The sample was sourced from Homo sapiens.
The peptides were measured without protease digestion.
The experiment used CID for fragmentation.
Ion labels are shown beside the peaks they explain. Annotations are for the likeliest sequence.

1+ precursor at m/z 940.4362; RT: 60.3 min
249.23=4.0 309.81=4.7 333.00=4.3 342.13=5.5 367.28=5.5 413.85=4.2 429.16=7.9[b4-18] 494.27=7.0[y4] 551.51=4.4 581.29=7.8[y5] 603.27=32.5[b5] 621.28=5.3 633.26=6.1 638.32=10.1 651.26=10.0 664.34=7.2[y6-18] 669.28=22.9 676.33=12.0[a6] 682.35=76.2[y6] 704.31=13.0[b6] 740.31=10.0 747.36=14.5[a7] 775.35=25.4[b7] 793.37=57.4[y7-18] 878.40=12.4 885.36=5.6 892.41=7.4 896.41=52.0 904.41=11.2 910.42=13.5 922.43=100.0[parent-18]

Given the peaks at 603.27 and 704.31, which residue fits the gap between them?
Taking the difference yields 101.04, in agreement with threonine (T), residue mass 101.05.

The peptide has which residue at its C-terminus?
Phenylalanine (F).

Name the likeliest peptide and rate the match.
* [Acetyl]-SETSRTAF	0.99

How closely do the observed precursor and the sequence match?
The theoretical value, m/z 940.4371, yields a relative error of -0.9 ppm.

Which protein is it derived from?
Coagulation factor XIII A chain (F13A1, P00488), residues 2 to 9.

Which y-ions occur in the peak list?
y4, y5 and y6.